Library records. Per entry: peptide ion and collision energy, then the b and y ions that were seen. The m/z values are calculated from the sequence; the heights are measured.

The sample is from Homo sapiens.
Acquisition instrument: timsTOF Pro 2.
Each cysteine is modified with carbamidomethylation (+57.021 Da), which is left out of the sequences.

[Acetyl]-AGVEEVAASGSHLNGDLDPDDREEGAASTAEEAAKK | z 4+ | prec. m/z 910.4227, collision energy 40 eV
1547.766: 5 "y15"
1320.113: 77 "y25 2+"
1138.020: 26 "y22 2+"
1133.580: 63 "y12"
1124.509: 100 "b22 2+"
1005.521: 5 "y10"
995.453: 58 "y19 2+"
937.940: 68 "y18 2+"
913.426: 48 "b10"
882.905: 62 "b18 2+"
769.373: 57 "b8"
746.404: 29 "y7"
698.336: 90 "b7"
675.367: 32 "y6"
627.298: 74 "b6"
546.325: 40 "y5"
528.230: 50 "b5"
467.746: 52 "y9 2+"
399.187: 45 "b4"
270.145: 54 "b3"

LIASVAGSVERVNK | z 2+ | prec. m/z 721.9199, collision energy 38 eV
1329.749: 21 "y13"
1216.664: 55 "y12"
1182.684: 4 "b12"
1145.627: 46 "y11"
1083.616: 20 "b11"
1058.595: 46 "y10"
959.527: 100 "y9"
888.490: 99 "y8"
831.468: 21 "y7"
744.436: 49 "y6"
645.368: 42 "y5"
555.350: 28 "b6"
516.325: 47 "y4"
484.313: 32 "b5"
385.245: 78 "b4"
360.224: 40 "y3"
298.213: 72 "b3"
261.156: 16 "y2"
227.175: 53 "b2"

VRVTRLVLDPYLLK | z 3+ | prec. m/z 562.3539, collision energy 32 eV
1425.858: 8 "b12"
1073.661: 10 "y9"
1052.657: 5 "b9"
861.508: 7 "y7"
824.547: 11 "b7"
769.974: 40 "b13 2+"
715.443: 13 "y12 2+"
713.432: 48 "b12 2+"
656.890: 66 "b11 2+"
633.397: 22 "y5"
615.384: 9 "y10 2+"
575.359: 28 "b10 2+"
536.344: 21 "y4"
526.832: 100 "b9 2+"
412.777: 26 "b7 2+"
306.701: 9 "b5 2+"
260.197: 17 "y2"

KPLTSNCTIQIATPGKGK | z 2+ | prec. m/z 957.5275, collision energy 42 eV
1582.826: 72 "b15"
1387.736: 33 "y13"
1256.667: 9 "b11"
1015.524: 100 "b9"
899.531: 79 "y9"
658.388: 24 "y7"
587.351: 48 "y6"
486.303: 72 "y5"